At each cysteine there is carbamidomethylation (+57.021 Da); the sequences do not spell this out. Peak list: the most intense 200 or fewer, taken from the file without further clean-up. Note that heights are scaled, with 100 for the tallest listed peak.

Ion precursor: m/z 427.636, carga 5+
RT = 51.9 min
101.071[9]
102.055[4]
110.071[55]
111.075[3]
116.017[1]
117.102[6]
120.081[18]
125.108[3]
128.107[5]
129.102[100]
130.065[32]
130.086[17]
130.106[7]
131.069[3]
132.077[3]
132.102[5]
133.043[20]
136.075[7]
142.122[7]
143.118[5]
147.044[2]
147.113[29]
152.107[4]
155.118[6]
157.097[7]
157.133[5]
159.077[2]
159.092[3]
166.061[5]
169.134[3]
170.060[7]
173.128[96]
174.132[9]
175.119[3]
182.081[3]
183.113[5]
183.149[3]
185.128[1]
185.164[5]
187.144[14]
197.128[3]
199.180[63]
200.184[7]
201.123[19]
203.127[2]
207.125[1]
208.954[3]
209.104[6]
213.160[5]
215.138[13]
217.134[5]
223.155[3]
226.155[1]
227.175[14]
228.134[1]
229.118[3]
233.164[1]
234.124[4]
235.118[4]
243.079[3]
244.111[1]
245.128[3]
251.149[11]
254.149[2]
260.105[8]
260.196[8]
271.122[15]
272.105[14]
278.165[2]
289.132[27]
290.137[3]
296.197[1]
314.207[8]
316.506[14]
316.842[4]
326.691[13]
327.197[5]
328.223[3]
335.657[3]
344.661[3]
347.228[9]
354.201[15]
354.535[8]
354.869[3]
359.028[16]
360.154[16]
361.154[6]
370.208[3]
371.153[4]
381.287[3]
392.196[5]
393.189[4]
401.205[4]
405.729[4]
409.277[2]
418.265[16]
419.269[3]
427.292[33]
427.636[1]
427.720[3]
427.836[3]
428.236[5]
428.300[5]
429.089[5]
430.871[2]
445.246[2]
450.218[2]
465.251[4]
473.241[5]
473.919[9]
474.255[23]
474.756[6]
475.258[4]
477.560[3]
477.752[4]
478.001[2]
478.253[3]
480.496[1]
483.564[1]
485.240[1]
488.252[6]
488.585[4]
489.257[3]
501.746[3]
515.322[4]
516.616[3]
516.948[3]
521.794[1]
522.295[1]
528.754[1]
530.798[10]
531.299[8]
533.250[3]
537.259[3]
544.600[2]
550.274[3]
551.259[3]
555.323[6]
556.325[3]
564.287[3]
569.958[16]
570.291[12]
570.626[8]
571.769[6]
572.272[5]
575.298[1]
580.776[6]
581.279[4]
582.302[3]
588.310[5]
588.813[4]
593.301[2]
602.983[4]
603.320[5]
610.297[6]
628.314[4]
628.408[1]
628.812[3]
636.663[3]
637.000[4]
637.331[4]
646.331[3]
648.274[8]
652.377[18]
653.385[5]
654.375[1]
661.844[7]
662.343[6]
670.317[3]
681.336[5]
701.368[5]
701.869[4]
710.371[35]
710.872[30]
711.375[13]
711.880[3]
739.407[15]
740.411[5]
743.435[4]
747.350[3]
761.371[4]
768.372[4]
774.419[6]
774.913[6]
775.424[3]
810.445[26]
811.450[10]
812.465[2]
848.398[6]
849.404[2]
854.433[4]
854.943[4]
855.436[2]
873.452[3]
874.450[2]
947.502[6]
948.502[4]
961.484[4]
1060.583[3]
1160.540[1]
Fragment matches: 147.113 = y1+ +K | 260.196 = y2+ +I | 347.228 = y3+ +S | 418.265 = y4+ +A | 555.323 = y5+ +H | 278.165 = y5++ | 652.377 = y6+ +P | 326.691 = y6++ | 739.407 = y7+ +S | 370.208 = y7++ | 810.445 = y8+ +A | 405.729 = y8++ | 947.502 = y9+ +H | 474.255 = y9++ | 316.506 = y9+++ | 1060.583 = y10+ +L | 530.798 = y10++ | 354.201 = y10+++ | 588.310 = y11++ +D | 661.844 = y12++ +F | 710.371 = y13++ +P | 473.919 = y13+++ | 774.419 = y14++ +K | 516.616 = y14+++ | 854.433 = y15++ +C | 569.958 = y15+++ | 602.983 = y16+++ +V | 636.663 = y17+++ +T | 227.175 = b2+ +LL | 328.223 = b3+ +T | 812.465 = b7+ | 129.102 = y1-H2O+ | 130.086 = y1-NH3+ | 201.123 = y4-NH3++ | 465.251 = y9-H2O++ | 521.794 = y10-H2O++ | 701.368 = y13-H2O++ | 409.277 = b4-H2O+ | 199.180 = a2+ | 427.636 = p^5 | 159.077 = int AS | 187.144 = int LT-CO | 197.128 = int LT-H2O | 207.125 = int PH-CO | 209.104 = int HA | 215.138 = int LT | 217.134 = int PF-CO | 223.155 = int LH-CO | 226.155 = int KP | 229.118 = int DL | 235.118 = int PH | 245.128 = int PF | 251.149 = int LH | 260.105 = int VC | 289.132 = int CK | 296.197 = int LTV-H2O | 314.207 = int LTV | 360.154 = int PFD | 361.154 = int TVC | 393.189 = int HASP | 473.241 = int PFDL | 488.252 = int KPFD | 533.250 = int CKPF | 610.297 = int PFDLH | 681.336 = int PFDLHA | 110.071 = immonium H | 120.081 = immonium F | 133.043 = immonium C(cam) | 111.075 = immonium H M+1 | 130.106 = y1-H2O+ M+1 | 200.184 = a2+ M+1 | 290.137 = int CK M+1 | 316.842 = y9+++ M+1 | 354.535 = y10+++ M+1 | 354.869 = y10+++ M+2 | 419.269 = y4+ M+1 | 427.836 = p^5 M+1 | 474.756 = y9++ M+1 | 475.258 = y9++ M+2 | 489.257 = int KPFD M+1 | 516.948 = y14+++ M+1 | 522.295 = y10-H2O++ M+1 | 531.299 = y10++ M+1 | 556.325 = y5+ M+1 | 570.291 = y15+++ M+1 | 570.626 = y15+++ M+2 | 588.813 = y11++ M+1 | 603.320 = y16+++ M+1 | 637.000 = y17+++ M+1 | 637.331 = y17+++ M+2 | 653.385 = y6+ M+1 | 662.343 = y12++ M+1 | 701.869 = y13-H2O++ M+1 | 710.872 = y13++ M+1 | 711.375 = y13++ M+2 | 711.880 = y13++ M+3 | 740.411 = y7+ M+1 | 811.450 = y8+ M+1 | 948.502 = y9+ M+1
Possible peptides:
1) LLTVCKPFDLHASPHASIK, 0.99
Formula: C97H156N26O26S
Matched intensity: 64%
Cleavages seen: 17 of 18
Organism: Homo sapiens
Precursor neutral mass: 2133.144 Da
Residues whose order the peaks leave open: none

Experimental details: Sampled organism(s): Homo sapiens. Peptides were generated by digestion with trypsin. Tandem mass spectra were obtained by HCD.